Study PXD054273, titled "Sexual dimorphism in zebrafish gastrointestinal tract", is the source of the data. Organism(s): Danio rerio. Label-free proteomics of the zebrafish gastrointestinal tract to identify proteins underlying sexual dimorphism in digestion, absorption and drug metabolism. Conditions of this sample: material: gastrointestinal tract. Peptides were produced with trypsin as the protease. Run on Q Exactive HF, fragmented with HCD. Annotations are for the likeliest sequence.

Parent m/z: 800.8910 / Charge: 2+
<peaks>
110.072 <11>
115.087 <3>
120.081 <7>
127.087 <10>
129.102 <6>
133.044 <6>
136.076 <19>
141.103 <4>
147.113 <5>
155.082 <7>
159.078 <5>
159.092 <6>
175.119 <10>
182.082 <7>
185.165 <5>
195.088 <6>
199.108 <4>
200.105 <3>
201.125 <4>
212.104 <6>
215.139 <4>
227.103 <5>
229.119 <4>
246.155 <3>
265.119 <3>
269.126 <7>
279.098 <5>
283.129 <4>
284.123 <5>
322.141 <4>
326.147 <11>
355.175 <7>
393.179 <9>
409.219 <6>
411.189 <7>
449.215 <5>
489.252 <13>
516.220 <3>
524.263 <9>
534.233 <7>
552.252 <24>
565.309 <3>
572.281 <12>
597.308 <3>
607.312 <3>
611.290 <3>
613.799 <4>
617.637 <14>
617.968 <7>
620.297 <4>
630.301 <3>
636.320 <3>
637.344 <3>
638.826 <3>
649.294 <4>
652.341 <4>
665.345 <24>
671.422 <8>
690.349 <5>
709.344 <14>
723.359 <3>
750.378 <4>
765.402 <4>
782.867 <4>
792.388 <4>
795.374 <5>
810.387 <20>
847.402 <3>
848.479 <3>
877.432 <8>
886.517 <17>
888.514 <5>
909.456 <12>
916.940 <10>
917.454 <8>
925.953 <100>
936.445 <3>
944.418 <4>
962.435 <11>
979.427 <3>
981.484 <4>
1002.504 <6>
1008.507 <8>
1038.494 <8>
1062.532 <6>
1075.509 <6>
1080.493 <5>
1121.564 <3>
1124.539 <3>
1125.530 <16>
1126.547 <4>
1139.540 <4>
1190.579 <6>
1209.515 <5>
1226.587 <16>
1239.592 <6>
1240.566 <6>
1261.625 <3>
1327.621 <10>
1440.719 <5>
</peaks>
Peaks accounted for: 182.082 -> y1, 283.129 -> y2, 411.189 -> y4, 936.445 -> y9, 229.119 -> b2, 552.252 -> b4, 665.345 -> b5, 1062.532 -> b9, 1190.579 -> b10, 1261.625 -> b11, 265.119 -> y2-H2O, 322.141 -> y3-H2O, 393.179 -> y4-H2O, 201.125 -> a2, 524.263 -> a4, 637.344 -> a5, 792.388 -> parent-NH3++, 110.072 -> imm H, 136.076 -> imm Y, 159.092 -> imm W
Interpretation: VEWHIPQTAQAGTY, probability 99%
Formula: C73H105N19O22
Monoisotopic mass: 1599.7682 Da
Matched intensity: 21%
Bond coverage: 8 of 13
Source protein: Neutral ceramidase (asah2, Q5W7F1)
Location: 693-706
Organism: Danio rerio
Observed mass: 1599.767 Da
Specificity: one end was not made by the enzyme